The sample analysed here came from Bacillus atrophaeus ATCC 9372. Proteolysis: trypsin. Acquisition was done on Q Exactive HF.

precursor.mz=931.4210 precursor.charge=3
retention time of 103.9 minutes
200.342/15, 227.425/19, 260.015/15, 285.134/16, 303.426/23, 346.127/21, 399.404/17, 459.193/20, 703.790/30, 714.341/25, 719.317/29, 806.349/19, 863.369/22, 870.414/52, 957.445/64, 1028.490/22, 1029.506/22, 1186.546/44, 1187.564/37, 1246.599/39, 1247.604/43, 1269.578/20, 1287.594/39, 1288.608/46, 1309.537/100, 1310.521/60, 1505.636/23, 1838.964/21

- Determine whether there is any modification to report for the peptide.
  No modification to report.

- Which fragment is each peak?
  y6 (714.341) | y8 +GV (870.414) | y9 +S (957.445) | y10 +A (1028.490) | y12 +GT (1186.546) | y13 +T (1287.594) | b2 +HF (285.134) | b4 +SS (459.193) | b6 +PY (719.317) | b7 +S (806.349) | b8 +G (863.369) | b12 (1309.537) | b13 2+ +P (703.790) | b14 +V (1505.636) | y13-H2O (1269.578) | y13 iso1 (1288.608)

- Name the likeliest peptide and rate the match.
  HFSSPYSGTTEDPVTGTASGVMAAYMK
Assignment confidence: high

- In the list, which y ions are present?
  y6, y8, y9, y10, y12 and y13.

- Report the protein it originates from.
  Isomerase (BATR1942_01800, A0ABN3Z5X2), residues 214 to 240.

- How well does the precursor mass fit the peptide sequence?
  m/z (calc) = 931.4229; error = -2.1 ppm.

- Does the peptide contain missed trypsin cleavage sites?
  Missed sites: 0.